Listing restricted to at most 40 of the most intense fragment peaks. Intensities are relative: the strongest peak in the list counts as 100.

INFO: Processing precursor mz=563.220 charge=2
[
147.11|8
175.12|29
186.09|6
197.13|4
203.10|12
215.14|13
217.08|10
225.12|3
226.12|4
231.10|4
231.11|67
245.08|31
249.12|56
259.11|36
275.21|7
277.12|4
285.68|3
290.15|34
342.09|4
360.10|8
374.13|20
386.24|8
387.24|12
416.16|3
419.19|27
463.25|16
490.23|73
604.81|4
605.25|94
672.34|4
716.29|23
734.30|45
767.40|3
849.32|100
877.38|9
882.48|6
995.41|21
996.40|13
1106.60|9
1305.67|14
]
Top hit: EFDEDAEDR
Confidence: 99%
Modified residues: none; Molecular formula: C45H64N12O22; Monoisotopic mass: 1124.4258 Da; Bonds covered: 7 of 8; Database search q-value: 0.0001; Protein match: Septin-9 (Septin9, Q80UG5); Neutral mass: 1124.425 Da; Residues the ladder does not order: E1-F2
Matched peaks:
849.32 → y7+
605.25 → y5+
490.23 → y4+
249.12 → a2+
734.30 → y6+
259.11 → b2-H2O+
290.15 → y2+
245.08 → internal DE
175.12 → y1+
419.19 → y3+
716.29 → y6-H2O+
374.13 → b3-H2O+
217.08 → internal DE-CO
360.10 → internal DED
342.09 → internal DED-H2O
277.12 → b2+
416.16 → y7-H2O++

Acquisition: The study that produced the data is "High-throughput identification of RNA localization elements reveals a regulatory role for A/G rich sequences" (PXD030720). The material is from Mus musculus. Sample conditions: material: RNA pull-down eluate from differentiated neuronal cell lysate; extract: desthiobiotinylated RNA affinity purification. Proteins were proteolysed with trypsin. Instrument used: Q Exactive HF. Multiply charged fragments may be listed at their singly charged m/z, since the data were charge-deconvoluted.